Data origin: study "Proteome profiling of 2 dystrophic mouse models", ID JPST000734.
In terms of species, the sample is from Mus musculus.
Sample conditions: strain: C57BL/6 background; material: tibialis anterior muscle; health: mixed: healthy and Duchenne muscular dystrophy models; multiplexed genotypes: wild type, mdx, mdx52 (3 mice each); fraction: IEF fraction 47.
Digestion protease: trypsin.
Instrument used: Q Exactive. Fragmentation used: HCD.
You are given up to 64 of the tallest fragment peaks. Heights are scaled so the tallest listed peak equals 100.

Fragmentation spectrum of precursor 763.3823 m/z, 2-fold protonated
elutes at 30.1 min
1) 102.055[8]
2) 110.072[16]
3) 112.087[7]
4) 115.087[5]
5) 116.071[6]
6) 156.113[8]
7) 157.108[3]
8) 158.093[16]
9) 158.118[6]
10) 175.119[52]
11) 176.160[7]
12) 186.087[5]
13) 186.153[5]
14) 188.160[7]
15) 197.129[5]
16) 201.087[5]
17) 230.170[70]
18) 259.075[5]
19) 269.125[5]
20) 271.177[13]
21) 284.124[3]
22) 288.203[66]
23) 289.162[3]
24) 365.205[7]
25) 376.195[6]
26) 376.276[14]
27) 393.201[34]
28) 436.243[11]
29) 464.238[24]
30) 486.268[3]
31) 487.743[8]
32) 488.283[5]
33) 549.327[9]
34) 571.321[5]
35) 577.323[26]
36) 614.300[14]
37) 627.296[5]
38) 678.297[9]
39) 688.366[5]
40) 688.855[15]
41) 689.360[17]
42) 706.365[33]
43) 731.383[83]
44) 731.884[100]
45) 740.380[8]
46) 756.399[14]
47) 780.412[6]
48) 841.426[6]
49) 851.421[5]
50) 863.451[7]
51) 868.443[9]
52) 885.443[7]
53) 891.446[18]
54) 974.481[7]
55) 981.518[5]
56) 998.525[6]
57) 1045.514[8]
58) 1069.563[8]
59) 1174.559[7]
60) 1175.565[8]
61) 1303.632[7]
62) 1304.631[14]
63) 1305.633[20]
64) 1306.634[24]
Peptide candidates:
#1 [TMT6plex]-M[Dioxidation]ALEGQM[Oxidation]AELR - strong, 90%
Modifications: a TMT 6/10/11-plex tag on the N-terminus, dioxidation on M1 and oxidation on M7; Elemental formula: C59[13C]4H109N16[15N]O22S2; Explained intensity: 70%; Backbone bonds with an ion: 8 of 10; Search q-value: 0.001; Organism: Mus musculus; Precursor neutral mass: 1524.750 Da
Marked peaks:
  102.055 immonium E
  112.087 immonium R-NH3
  157.108 y1-H2O
  158.093 y1-NH3
  175.119 y1
  230.170 tag ion
  271.177 y2-NH3
  288.203 y2
  365.205 a1
  393.201 b1
  436.243 a2
  464.238 b2
  488.283 y4
  549.327 a3
  571.321 y5-CH4SO
  577.323 b3
  706.365 b4
  731.383 parent-CH4SO++
  731.884 parent-CH4SO++ isotope
  756.399 y7-CH4SO
  863.451 a6
  885.443 y8-CH4SO
  891.446 b6
  974.481 b7-CH4SO
  998.525 y9-CH4SO
  1045.514 b8-CH4SO
  1069.563 y10-CH4SO
  1174.559 b9-CH4SO
  1175.565 b9-CH4SO isotope